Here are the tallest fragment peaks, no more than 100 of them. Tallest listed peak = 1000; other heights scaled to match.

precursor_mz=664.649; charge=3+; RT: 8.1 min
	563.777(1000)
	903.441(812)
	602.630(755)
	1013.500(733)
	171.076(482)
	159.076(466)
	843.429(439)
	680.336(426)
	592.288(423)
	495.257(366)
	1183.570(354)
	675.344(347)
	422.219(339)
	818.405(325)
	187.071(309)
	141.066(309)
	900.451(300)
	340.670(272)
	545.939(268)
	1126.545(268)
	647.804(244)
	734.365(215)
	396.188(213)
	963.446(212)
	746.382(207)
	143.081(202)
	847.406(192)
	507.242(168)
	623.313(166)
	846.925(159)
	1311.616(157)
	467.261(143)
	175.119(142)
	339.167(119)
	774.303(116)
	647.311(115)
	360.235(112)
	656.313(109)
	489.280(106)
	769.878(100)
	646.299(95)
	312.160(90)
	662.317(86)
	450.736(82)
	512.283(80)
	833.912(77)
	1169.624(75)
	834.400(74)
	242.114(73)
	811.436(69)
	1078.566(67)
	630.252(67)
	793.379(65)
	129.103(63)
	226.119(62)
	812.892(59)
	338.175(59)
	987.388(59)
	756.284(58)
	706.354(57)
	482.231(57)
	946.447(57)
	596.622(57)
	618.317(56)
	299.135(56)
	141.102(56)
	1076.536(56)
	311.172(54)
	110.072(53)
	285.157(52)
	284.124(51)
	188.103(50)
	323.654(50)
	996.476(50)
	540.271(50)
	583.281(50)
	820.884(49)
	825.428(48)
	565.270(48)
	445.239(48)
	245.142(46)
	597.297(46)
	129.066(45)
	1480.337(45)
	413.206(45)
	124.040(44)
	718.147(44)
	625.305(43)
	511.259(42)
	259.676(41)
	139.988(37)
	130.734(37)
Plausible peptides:
  GEP[Oxidation]GPAGVQGP[Oxidation]P[Oxidation]GPAGEEGKR (favoured, 75%)
Observed mass: 1990.925 Da
Identified fragments: 175.12 -> y1, 360.24 -> y3, 489.28 -> y4, 245.14 -> y4^2, 618.32 -> y5, 675.34 -> y6, 338.18 -> y6^2, 746.38 -> y7, 843.43 -> y8, 422.22 -> y8^2, 900.45 -> y9, 450.74 -> y9^2, 1013.50 -> y10, 1126.55 -> y11, 563.78 -> y11^2, 1183.57 -> y12, 592.29 -> y12^2, 1311.62 -> y13, 656.31 -> y13^2, 734.37 -> y15^2, 769.88 -> y16^2, 818.41 -> y17^2, 846.93 -> y18^2, 903.44 -> y19^2, 602.63 -> y19^3, 187.07 -> b2, 825.43 -> y8-H2O, 996.48 -> y10-NH3, 583.28 -> y12-H2O^2, 647.31 -> y13-H2O^2, 647.80 -> y13-NH3^2, 159.08 -> a2, 129.07 -> AG internal, 143.08 -> P[Oxidation]G-CO internal, 171.08 -> P[Oxidation]G internal, 226.12 -> GPA internal, 284.12 -> GP[Oxidation]P[Oxidation] internal, 285.16 -> GVQ internal, 299.14 -> QGP[Oxidation] internal, 339.17 -> P[Oxidation]GPA internal, 396.19 -> P[Oxidation]GPAG internal, 495.26 -> P[Oxidation]GPAGV internal

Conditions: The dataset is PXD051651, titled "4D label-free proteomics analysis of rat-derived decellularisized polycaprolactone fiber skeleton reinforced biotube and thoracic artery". Sample: Rattus norvegicus. Sample details: material: decellularized polycaprolactone fiber reinforced biotube. Proteolysis: trypsin. The measurements used Orbitrap Fusion as the mass spectrometer and HCD for fragmentation.